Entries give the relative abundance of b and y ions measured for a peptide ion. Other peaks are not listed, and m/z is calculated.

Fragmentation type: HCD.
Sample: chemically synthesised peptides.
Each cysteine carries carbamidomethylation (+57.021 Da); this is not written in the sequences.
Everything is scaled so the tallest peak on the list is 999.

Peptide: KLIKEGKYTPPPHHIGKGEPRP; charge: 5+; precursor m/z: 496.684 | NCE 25
242.186|12 (b(2)+),
330.854|72 (y(9)+++),
369.224|76 (y(3)+),
370.706|12 (y(7)++),
386.901|28 (b(10)+++),
399.266|37 (b(7)++),
419.252|27 (b(11)+++),
427.248|44 (y(8)++),
441.242|19 (y(12)+++),
473.593|120 (y(13)+++),
480.797|15 (b(8)++),
495.778|92 (y(9)++),
497.289|999 (b(13)+++),
507.276|14 (y(14)+++),
531.321|17 (b(9)++),
555.289|25 (y(5)+),
564.307|38 (y(10)++),
612.833|89 (y(11)++),
642.375|17 (b(17)+++),
661.360|53 (y(12)++),
704.397|13 (b(19)+++),
709.048|17 (y(19)+++),
709.886|43 (y(13)++),
740.405|13 (y(7)+),
745.430|28 (b(13)++)

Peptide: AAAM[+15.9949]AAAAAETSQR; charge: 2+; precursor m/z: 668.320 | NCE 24
143.081|58 (b(2)+),
175.119|69 (y(1)+),
214.119|162 (b(3)+),
303.178|65 (y(2)+),
361.154|594 (b(4)+),
390.210|174 (y(3)+),
432.191|625 (b(5)+),
488.246|5 (y(10)++),
491.257|290 (y(4)+),
503.228|728 (b(6)+),
561.764|363 (y(11)++),
574.265|578 (b(7)+),
597.283|500 (y(12)++),
620.300|397 (y(5)+),
632.801|43 (y(13)++),
645.302|394 (b(8)+),
691.337|761 (y(6)+),
716.340|157 (b(9)+),
762.374|896 (y(7)+),
833.411|999 (y(8)+),
845.382|86 (b(10)+),
904.448|655 (y(9)+),
946.430|43 (b(11)+),
975.485|497 (y(10)+),
1033.462|9 (b(12)+),
1122.521|49 (y(11)+),
1161.521|12 (b(13)+),
1193.558|20 (y(12)+)

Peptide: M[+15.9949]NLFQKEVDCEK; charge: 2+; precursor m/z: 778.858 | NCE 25
147.113|199 (y(1)+),
262.086|445 (b(2)+),
276.155|204 (y(2)+),
375.170|999 (b(3)+),
390.166|91 (y(6)++),
436.186|885 (y(3)+),
522.238|230 (b(4)+),
551.213|475 (y(4)+),
591.777|96 (y(9)++),
648.319|228 (y(10)++),
650.281|334 (y(5)+),
705.340|136 (y(11)++),
907.419|586 (y(7)+),
907.434|586 (b(7)+),
1006.503|219 (b(8)+),
1035.478|567 (y(8)+),
1121.530|685 (b(9)+),
1182.546|740 (y(9)+),
1295.630|139 (y(10)+),
1410.603|124 (b(11)+)

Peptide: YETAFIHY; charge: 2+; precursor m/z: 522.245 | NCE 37
182.081|57 (y(1)+),
290.150|5 (y(4)++),
293.113|216 (b(2)+),
319.140|999 (y(2)+),
394.161|24 (b(3)+),
432.224|135 (y(3)+),
579.293|84 (y(4)+),
650.330|68 (y(5)+),
751.377|130 (y(6)+),
862.409|36 (b(7)+),
880.420|35 (y(7)+)

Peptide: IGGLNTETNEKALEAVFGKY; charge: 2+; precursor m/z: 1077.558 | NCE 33
171.113|189 (b(2)+),
182.081|37 (y(1)+),
228.134|751 (b(3)+),
310.176|661 (y(2)+),
341.218|121 (b(4)+),
367.198|845 (y(3)+),
455.261|139 (b(5)+),
514.266|999 (y(4)+),
556.309|100 (b(6)+),
613.334|261 (y(5)+),
614.812|35 (b(12)++),
684.372|301 (y(6)+),
685.352|184 (b(7)+),
735.385|54 (y(13)++),
735.875|79 (b(14)++),
771.394|67 (b(15)++),
786.399|134 (b(8)+),
799.907|25 (y(14)++),
813.414|185 (y(7)+),
850.430|74 (y(15)++),
900.442|85 (b(9)+),
907.452|94 (y(16)++),
926.498|165 (y(8)+),
963.994|37 (y(17)++),
987.021|33 (b(19)++),
992.505|66 (y(18)++),
997.535|194 (y(9)+),
1021.015|93 (y(19)++),
1029.485|145 (b(10)+),
1125.630|141 (y(10)+),
1157.580|86 (b(11)+),
1228.617|183 (b(12)+),
1254.673|101 (y(11)+),
1341.701|110 (b(13)+),
1368.716|131 (y(12)+),
1469.763|189 (y(13)+),
1470.743|204 (b(14)+),
1541.781|72 (b(15)+),
1598.806|110 (y(14)+),
1640.849|124 (b(16)+),
1699.854|83 (y(15)+),
1787.917|45 (b(17)+),
1813.897|60 (y(16)+)